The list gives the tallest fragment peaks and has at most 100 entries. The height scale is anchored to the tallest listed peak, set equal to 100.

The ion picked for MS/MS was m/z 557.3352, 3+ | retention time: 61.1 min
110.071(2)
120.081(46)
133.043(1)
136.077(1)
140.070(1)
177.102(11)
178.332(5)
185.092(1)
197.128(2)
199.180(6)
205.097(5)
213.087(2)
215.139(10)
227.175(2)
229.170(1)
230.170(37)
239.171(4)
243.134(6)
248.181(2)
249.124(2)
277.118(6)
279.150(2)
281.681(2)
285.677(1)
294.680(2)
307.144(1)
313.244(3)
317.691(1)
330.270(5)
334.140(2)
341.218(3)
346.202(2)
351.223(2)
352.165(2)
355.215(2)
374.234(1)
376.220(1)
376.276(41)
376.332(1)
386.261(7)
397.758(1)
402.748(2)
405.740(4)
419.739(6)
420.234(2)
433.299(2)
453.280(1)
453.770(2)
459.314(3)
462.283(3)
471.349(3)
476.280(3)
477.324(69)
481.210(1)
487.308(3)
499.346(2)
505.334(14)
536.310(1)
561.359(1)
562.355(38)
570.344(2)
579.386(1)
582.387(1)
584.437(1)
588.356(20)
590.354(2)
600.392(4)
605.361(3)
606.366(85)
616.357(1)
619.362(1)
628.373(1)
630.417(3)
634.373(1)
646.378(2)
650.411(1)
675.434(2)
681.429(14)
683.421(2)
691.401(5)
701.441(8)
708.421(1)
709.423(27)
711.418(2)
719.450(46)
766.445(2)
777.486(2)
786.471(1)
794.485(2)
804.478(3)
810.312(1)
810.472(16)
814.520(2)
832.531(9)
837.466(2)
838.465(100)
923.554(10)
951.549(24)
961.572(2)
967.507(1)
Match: K[+229.1629]FGFEIIETK[+229.1629] (high)
Modifications: a TMT 6/10/11-plex tag on K1 and a TMT 6/10/11-plex tag on K10
Elemental formula: C74[13C]8H130N14[15N]2O20
Calculated mass: 1668.9856 Da
Mass error: -1.1 ppm
Residues the ladder does not order: K1-F2
Ions assigned:
120.08  imm(F)
177.10  int FG-CO
199.18  int II-CO
205.10  int FG
215.14  int EI-CO
227.18  int II
230.17  cleaved tag
243.13  int EI
249.12  int FE-CO
277.12  int FE
281.68  b(3)(2+)
294.68  y(3)-H2O(2+)
330.27  a(1)
334.14  int GFE
351.22  y(4)-H2O(2+)
352.17  int FGF
355.22  b(4)(2+)
376.28  y(1)
419.74  b(5)(2+)
459.31  y(2)-H2O
476.28  b(6)(2+)
477.32  y(2)
481.21  int FGFE
505.33  b(2)
562.36  b(3)
588.36  y(3)-H2O
606.37  y(3)
681.43  a(4)
701.44  y(4)-H2O
709.42  b(4)
719.45  y(4)
810.47  a(5)
814.52  y(5)-H2O
832.53  y(5)
838.47  b(5)
923.55  a(6)
951.55  b(6)
961.57  y(6)

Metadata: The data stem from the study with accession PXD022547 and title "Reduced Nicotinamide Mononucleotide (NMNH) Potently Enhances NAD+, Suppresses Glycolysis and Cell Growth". Origin (species): Homo sapiens. Peptides were produced with trypsin as the protease. The instrument was Orbitrap Fusion Lumos, and the fragmentation method was HCD.